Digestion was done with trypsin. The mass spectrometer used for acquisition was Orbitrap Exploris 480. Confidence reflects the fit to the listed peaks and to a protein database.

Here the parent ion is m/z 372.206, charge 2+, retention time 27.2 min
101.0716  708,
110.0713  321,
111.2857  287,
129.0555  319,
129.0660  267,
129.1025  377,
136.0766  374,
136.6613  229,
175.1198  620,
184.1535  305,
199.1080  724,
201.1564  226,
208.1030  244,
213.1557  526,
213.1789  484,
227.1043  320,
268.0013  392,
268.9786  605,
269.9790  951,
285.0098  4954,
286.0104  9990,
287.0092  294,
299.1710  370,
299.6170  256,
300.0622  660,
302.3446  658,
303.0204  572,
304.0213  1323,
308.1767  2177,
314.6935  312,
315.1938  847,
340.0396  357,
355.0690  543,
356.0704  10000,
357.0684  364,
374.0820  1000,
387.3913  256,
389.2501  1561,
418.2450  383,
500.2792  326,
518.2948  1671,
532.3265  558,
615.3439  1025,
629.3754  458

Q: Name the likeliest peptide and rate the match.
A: GAPETIR
Reliability: high, 95%

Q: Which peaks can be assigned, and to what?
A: 175.1198 y1; 389.2501 y3; 518.2948 y4; 615.3439 y5; 308.1767 y5++; 129.0660 b2; 500.2792 y4-H2O; 299.1710 y5-H2O++; 101.0716 a2

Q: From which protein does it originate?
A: Endoplasmic reticulum transmembrane helix translocase (SPF1, P39986), residues 605 to 611.